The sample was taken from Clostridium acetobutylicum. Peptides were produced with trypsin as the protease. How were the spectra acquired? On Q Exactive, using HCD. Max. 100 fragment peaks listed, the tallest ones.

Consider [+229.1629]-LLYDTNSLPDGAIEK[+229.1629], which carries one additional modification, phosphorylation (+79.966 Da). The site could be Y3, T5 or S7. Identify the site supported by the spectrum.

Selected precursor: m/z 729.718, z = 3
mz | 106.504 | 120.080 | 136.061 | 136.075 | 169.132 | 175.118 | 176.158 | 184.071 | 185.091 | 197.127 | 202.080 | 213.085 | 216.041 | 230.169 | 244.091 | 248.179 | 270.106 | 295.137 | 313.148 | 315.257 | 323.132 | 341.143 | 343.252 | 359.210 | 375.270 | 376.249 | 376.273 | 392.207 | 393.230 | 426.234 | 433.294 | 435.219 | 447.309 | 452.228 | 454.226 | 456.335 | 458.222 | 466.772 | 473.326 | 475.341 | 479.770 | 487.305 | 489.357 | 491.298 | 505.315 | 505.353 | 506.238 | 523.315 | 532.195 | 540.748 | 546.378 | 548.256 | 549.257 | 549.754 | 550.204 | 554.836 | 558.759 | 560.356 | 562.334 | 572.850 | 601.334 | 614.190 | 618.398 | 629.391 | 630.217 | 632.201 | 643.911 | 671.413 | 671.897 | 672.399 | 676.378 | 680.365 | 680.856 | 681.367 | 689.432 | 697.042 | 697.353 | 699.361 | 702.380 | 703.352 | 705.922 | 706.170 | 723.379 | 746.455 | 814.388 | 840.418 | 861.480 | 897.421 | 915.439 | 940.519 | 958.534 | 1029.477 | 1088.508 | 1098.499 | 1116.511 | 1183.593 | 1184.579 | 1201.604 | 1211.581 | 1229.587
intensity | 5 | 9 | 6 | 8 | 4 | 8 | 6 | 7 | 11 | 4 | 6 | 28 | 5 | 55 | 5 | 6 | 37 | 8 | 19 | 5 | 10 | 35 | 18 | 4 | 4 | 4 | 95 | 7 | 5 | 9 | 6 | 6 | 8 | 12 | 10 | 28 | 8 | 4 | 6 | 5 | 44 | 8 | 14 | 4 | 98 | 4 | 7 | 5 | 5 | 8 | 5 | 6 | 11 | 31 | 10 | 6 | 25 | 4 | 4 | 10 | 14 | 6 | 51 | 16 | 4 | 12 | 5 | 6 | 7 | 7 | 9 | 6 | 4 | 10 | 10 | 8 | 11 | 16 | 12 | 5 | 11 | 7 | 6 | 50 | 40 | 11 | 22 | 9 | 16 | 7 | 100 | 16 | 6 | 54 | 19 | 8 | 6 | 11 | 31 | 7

Answer: Y3 ([+229.1629]-LLY[+79.9663]DTNSLPDGAIEK[+229.1629]). Agreement with b3 at 699.361 and b4 at 814.388 is found for Y3 but not for T5. A fit to b4 at 814.388, b5 at 915.439 and b6 at 1029.477 is obtained with Y3 and not with S7.

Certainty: near certain, 99%
Identified fragments: y7 at 958.534, y2 at 505.315, y1 at 376.273, cleaved tag at 230.169, b7-H2O at 1098.499, y3 at 618.398, y5 at 746.455, y7^2 at 479.770, b4 at 814.388, PDG internal at 270.106, PDGA internal at 341.143, b8-H2O at 1211.581, b2 at 456.335, PD internal at 213.085, y6 at 861.480, b7 at 1116.511, b1 at 343.252, b6 at 1029.477, b5 at 915.439, b3 at 699.361, PD-CO internal at 185.091, a8 at 1201.604, y4 at 689.432, PDGAI internal at 454.226, b5-H2O at 897.421, imm(Y) at 136.075, y2-H2O at 487.305, NS-H2O internal at 184.071, b8 at 1229.587, y7-H2O at 940.519, a7 at 1088.508, NS internal at 202.080, a1 at 315.257, DGA internal at 244.091, imm(Y(ph)) at 216.041